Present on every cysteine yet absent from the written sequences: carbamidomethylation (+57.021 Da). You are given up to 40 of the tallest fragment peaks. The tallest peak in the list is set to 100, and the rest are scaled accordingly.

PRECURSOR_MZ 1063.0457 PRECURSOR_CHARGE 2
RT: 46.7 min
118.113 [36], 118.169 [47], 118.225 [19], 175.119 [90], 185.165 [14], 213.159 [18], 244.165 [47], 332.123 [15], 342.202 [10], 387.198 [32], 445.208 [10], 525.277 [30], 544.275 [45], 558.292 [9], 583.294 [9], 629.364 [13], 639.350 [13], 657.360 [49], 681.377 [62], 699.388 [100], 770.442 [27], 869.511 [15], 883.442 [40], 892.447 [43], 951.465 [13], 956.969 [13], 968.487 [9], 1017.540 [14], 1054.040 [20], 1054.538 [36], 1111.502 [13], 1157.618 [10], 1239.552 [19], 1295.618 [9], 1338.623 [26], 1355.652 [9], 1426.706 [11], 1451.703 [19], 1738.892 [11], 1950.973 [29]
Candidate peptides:
  LVEW(+15.99)IIVQCGPDVGRPDR	0.90
Chemical formula: C93H149N27O28S | Precursor mass error: -0.8 ppm | Intensity explained: 83% | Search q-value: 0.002 | Protein match: Transgelin (TAGLN, Q01995) | Residues: 30-47 | Measured neutral mass: 2124.077 Da | Residues the ladder does not order: L1-V2, Q8-C9, G10-D12, V13-R15, P16-D17
Marked peaks: 175.12 [y1]; 185.17 [a2]; 213.16 [b2]; 332.12 [int(EW(+15.99))]; 342.20 [b3]; 387.20 [y3]; 445.21 [int(EW(+15.99)I)]; 525.28 [int(PDVGR)]; 544.28 [b4]; 558.29 [int(EW(+15.99)II)]; 583.29 [y5-NH3]; 629.36 [a5]; 639.35 [b5-H2O]; 657.36 [b5]; 681.38 [y6-H2O]; 699.39 [y6]; 770.44 [b6]; 869.51 [b7]; 883.44 [y15-H2O^2]; 892.45 [y15^2]; 951.47 [y9-NH3]; 956.97 [y16^2]; 968.49 [y9]; 1054.04 [parent-H2O^2]; 1054.54 [parent-NH3^2]; 1111.50 [y10-NH3]; 1239.55 [y11-NH3]; 1338.62 [y12-NH3]; 1355.65 [y12]; 1426.71 [b12]; 1451.70 [y13-NH3]; 1738.89 [b15]; 1950.97 [b17]

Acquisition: Species: Homo sapiens. Conditions of this sample: material: right atrium biopsy; clinical group: mitral valve regurgitation; fraction: 2. Protease for the digest: trypsin. The spectra come from Q Exactive, and fragmentation was by HCD.